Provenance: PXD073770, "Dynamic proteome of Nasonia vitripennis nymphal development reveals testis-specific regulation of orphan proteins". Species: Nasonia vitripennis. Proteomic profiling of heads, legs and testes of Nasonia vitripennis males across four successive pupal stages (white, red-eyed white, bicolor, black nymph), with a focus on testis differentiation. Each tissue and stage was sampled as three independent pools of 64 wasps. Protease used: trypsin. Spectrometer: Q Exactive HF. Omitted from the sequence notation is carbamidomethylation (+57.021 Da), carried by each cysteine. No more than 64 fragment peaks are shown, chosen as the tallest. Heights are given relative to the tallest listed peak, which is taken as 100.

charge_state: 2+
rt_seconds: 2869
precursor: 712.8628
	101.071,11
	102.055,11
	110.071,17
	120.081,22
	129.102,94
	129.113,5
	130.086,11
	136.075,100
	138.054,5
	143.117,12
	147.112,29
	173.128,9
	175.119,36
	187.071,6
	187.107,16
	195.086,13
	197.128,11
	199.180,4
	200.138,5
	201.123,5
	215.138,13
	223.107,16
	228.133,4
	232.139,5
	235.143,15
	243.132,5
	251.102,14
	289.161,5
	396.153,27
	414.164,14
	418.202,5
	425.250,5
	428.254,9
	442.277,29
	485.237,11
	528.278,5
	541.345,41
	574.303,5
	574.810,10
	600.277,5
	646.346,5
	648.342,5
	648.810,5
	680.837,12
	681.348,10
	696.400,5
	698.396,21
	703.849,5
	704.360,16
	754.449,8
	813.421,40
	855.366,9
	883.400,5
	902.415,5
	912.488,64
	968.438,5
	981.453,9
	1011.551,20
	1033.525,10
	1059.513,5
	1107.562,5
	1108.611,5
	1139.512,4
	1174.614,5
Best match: YSYVVDQQPIGR 0.99
PTMs: none
Chemical formula: C64H97N17O20
Calculated mass: 1423.7096 Da
Cleavages seen: 8 of 11
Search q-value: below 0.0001
From protein: G protein-coupled receptor kinase (100122766, A0A7M7HGV5)
Location: 55-66
Neutral mass: 1423.711 Da
Residues the ladder does not order: Y1-S2, P9-I10
Fragment annotation:
136.08 imm(Y)
912.49 y(8)
813.42 y(7)
175.12 y(1)
442.28 y(4)
396.15 b(3)-H2O
698.40 y(6)
1011.55 y(9)
223.11 a(2)
414.16 b(3)
251.10 b(2)
101.07 imm(Q)
703.85 p-H2O++
232.14 y(2)
425.25 y(4)-NH3
1174.61 y(10)
129.11 imm(R)